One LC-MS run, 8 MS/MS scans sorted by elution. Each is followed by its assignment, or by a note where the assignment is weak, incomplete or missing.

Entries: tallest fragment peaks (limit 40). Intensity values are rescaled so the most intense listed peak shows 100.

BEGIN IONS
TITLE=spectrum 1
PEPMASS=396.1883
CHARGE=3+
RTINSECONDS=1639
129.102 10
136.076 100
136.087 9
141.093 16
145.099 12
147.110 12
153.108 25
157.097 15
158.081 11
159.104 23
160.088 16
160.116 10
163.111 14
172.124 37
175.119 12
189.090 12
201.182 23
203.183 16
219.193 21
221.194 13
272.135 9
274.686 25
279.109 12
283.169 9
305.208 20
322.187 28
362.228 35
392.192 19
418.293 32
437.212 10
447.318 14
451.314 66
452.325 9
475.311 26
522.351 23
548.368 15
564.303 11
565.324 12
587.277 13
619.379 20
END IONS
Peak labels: 175.119: y1 | 322.187: y2 | 437.212: y3 | 272.135: b2 | 587.277: b5 | 136.076: imm. Y
Likeliest peptide: DRVTDYDFR [likely]

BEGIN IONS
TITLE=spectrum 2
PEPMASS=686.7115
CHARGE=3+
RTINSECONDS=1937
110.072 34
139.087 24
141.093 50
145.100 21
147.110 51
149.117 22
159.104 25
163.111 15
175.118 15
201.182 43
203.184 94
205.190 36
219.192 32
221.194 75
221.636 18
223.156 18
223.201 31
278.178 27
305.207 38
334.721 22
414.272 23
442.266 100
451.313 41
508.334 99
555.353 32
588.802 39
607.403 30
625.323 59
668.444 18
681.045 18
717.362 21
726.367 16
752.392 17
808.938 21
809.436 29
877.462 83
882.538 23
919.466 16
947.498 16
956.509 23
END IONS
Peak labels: 451.313: y1 | 508.334: y2 | 607.403: y3 | 588.802: y8^2 | 752.392: y11^2 | 808.938: y12^2 | 442.266: b1 | 221.636: b1^2 | 555.353: b2 | 278.178: b2^2 | 668.444: b3 | 334.721: b3^2 | 882.538: b5 | 625.323: b8^2 | 726.367: b10^2 | 717.362: b10-18^2 | 414.272: a1 | 681.045: prec-17^3 | 110.072: imm. H | 809.436: y12^2 iso1
Likeliest peptide: [+304.2054]-HILVDTEDTTVGK[+304.2054] with a sodium ion in place of a proton (+21.982 Da); the site is not settled [very likely]
Taxon: Penaeus vannamei

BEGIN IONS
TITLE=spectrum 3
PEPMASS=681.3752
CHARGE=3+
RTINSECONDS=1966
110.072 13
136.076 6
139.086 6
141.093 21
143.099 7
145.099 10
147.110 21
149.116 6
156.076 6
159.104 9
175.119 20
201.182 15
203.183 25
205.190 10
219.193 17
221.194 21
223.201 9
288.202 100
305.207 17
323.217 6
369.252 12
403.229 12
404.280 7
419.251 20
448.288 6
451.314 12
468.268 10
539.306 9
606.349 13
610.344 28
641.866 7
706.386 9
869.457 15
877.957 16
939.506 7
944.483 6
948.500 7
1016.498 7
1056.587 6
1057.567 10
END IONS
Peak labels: 175.119: y1 | 288.202: y2 | 403.229: y3 | 1016.498: y9 | 369.252: b1^2 | 448.288: b3^2 | 606.349: b6^2 | 641.866: b7^2 | 706.386: b8^2 | 877.957: b11^2 | 869.457: b11-17^2
Likeliest peptide: [+304.2054]-K[+304.2054]GTMGQAELDDLR [near certain]
Error: -2.4 ppm
Taxon: Penaeus vannamei

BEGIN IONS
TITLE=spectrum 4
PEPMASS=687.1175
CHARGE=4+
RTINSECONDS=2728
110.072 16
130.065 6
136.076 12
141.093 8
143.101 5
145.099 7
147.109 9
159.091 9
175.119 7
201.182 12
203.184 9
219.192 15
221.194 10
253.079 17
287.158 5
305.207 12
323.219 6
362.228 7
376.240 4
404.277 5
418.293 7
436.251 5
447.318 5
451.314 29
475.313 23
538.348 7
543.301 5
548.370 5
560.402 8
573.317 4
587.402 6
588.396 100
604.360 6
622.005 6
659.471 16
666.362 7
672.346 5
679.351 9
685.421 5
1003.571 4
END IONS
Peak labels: nothing assigned
Likeliest peptide: unassigned

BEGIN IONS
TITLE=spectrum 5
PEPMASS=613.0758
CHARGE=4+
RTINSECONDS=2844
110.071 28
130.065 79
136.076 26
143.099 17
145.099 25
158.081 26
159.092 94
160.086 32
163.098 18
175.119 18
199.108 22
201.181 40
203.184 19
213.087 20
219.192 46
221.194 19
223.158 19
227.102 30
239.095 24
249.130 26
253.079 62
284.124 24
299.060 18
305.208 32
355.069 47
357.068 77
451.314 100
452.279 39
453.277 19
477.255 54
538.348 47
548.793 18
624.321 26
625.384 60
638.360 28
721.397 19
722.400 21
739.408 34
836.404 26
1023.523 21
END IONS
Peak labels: 451.314: y1 | 477.255: b2 | 624.321: b3 | 836.404: b5 | 110.071: imm. H
Likeliest peptide: [+304.2054]-GDFPDLVQELHNDDVK[+304.2054] [long shot] / [+304.2054]-SPDEK[+304.2054]NPFADDSSK[+304.2054] [long shot]
The fragments do not clearly separate these candidates.

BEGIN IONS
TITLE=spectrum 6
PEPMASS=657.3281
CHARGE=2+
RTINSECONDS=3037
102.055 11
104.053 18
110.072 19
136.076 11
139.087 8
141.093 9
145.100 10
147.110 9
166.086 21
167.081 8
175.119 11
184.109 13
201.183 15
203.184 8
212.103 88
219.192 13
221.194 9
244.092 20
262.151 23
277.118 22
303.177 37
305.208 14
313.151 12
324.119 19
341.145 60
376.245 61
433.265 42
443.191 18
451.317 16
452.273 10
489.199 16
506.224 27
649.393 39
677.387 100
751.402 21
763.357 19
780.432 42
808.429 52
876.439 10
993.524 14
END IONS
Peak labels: 166.086: y1 | 506.224: y4 | 376.245: b1 | 433.265: b2 | 677.387: b4 | 808.429: b5 | 277.118: y2-18 | 489.199: y4-17 | 649.393: a4 | 780.432: a5 | 341.145: int. PNE | 102.055: imm. E | 104.053: imm. M
Likeliest peptide: [+304.2054]-AGPFMPNEF [near certain]
Error: -0.9 ppm

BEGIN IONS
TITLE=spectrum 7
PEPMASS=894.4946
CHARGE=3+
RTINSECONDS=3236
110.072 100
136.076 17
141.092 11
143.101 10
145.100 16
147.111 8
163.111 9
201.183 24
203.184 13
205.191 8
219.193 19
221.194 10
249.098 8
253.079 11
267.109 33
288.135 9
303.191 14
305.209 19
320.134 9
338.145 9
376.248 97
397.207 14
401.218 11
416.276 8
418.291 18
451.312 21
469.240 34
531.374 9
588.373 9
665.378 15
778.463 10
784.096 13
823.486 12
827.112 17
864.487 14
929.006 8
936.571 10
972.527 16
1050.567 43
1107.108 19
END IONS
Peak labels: 469.240: y4 | 376.248: b1 | 665.378: b9^2 | 778.463: b11^2 | 864.487: b13^2 | 929.006: b14^2 | 972.527: b15^2 | 1050.567: b17^2 | 1107.108: b18^2 | 249.098: int. HE-18 | 267.109: int. HE | 320.134: int. HEA-18 | 338.145: int. HEA | 110.072: imm. H
Likeliest peptide: [+304.2054]-APEVLFRPDLIGDESVGIHEAL [toss-up]

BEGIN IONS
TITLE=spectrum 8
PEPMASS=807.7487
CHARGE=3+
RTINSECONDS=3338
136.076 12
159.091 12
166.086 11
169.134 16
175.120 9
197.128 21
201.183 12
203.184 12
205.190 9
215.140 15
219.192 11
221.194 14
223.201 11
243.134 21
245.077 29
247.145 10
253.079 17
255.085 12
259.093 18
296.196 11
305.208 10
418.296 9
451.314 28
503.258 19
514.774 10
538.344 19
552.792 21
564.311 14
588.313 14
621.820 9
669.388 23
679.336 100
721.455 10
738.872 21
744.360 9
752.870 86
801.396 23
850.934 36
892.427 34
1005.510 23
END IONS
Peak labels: 669.388: b3 | 514.774: b7^2 | 564.311: b8^2 | 621.820: b9^2 | 679.336: b10^2 | 752.870: b11^2 | 801.396: b12^2 | 850.934: b13^2 | 245.077: y2-18 | 744.360: b11-17^2 | 169.134: int. PV-28 | 197.128: int. PV | 215.140: int. LE-28 | 243.134: int. LE | 247.145: int. VF | 296.196: int. PVV
Likeliest peptide: [+304.2054]-VQHSASNVDDFPVVFVLED [very likely]
Error: +3.1 ppm
Taxon: Penaeus vannamei

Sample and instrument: Organism: Penaeus vannamei. Shrimp (Penaeus vannamei) were injected with dsRNA against interferon regulatory factor (PvIRF) or control EGFP dsRNA, then infected with white spot syndrome virus 12 h later. Hepatopancreas was collected 12 h after infection, pooled into three subgroups per group, and profiled by iTRAQ quantitative proteomics. Experimental condition: material: hepatopancreas; treatment: white spot syndrome virus infection; time: 12 h post infection. The digesting enzyme was trypsin. Spectra were acquired on Q Exactive HF.